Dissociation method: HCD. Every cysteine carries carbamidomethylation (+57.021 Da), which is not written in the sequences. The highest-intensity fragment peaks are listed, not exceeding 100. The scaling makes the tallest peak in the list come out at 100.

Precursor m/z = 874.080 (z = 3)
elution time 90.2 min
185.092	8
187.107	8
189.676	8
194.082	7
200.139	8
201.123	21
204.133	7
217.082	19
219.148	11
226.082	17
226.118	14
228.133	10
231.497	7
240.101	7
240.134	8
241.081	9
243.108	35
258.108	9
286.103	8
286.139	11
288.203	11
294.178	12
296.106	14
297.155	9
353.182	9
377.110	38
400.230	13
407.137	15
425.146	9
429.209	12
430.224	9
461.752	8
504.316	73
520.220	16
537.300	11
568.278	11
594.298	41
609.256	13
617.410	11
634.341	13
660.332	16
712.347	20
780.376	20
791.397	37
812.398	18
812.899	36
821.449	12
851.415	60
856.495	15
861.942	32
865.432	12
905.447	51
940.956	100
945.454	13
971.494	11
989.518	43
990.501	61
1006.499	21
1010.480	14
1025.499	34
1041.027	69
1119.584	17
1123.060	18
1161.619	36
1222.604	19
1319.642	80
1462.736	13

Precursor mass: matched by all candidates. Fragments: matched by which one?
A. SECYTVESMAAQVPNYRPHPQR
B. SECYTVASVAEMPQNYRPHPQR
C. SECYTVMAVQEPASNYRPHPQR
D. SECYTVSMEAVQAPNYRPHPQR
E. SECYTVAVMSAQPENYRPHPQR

B fits best.

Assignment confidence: 90%
Peak annotations:
940.956  y16(2+)
1041.027  y18(2+)
990.501  y17(2+)
905.447  y15(2+)
377.110  b3
861.942  y14(2+)
712.347  y11(2+)
217.082  b2
812.398  y13(2+)
634.341  y5
400.230  y3
537.300  y4